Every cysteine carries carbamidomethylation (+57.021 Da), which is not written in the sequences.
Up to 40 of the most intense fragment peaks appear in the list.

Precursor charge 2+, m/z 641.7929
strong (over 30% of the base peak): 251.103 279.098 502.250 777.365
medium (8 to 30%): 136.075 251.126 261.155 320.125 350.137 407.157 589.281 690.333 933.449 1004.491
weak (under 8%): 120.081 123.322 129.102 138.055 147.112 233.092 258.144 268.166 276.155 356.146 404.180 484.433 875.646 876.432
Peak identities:
m/z 129.10: y1-H2O
m/z 136.08: imm Y
m/z 147.11: y1
m/z 251.10: a2
m/z 258.14: y2-H2O
m/z 276.16: y2
m/z 279.10: b2
m/z 350.14: b3
m/z 356.15: internal-PEE
m/z 407.16: b4
m/z 502.25: y4
m/z 589.28: y5
m/z 690.33: y6
m/z 777.37: y7
m/z 876.43: y8
m/z 933.45: y9
m/z 1004.49: y10
ID: DYAGVSTSPEEK
Match probability: 99%
Matched intensity: 86%
Backbone bonds with an ion: 9 of 11
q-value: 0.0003

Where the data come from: Digestion protease: trypsin. The measurements used Q Exactive HF as the mass spectrometer and HCD for fragmentation.